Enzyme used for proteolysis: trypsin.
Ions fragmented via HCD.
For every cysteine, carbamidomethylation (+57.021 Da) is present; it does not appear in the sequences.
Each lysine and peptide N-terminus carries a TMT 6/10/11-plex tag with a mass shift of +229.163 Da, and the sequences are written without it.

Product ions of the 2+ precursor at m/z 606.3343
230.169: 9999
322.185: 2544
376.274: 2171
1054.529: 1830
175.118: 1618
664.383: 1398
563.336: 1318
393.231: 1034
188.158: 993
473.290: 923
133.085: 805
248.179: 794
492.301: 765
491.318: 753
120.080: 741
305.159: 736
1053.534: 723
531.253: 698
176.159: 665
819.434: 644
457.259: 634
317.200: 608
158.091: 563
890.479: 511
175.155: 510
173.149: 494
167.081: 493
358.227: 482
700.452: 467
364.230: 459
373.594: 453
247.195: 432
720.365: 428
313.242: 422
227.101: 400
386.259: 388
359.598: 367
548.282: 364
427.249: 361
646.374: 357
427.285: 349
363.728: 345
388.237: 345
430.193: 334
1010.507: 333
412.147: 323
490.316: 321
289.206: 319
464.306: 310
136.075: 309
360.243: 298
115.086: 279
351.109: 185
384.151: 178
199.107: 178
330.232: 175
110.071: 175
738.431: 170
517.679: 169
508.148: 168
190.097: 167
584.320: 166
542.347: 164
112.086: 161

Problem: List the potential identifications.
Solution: YVATPEFR (99%)

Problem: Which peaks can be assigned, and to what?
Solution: 112.086 Imm-R-NH3, 120.080 Imm-F, 136.075 Imm-Y, 158.091 y1-NH3, 175.118 y1, 230.169 tag ion, 305.159 y2-NH3, 322.185 y2, 393.231 b1, 464.306 a2, 492.301 b2, 531.253 y4-NH3, 548.282 y4, 563.336 b3, 646.374 b4-H2O, 664.383 b4, 720.365 y6, 819.434 y7, 890.479 b6

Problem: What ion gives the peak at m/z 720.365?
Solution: m/z 720.365 corresponds to y6, i.e. the last 6 residues (ATPEFR), charge 1+.

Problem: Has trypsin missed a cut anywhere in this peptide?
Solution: No, none.

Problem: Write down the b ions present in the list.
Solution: b1, b2, b3, b4 and b6.

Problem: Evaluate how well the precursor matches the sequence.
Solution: Theoretical m/z 606.3347; mass error -0.7 ppm.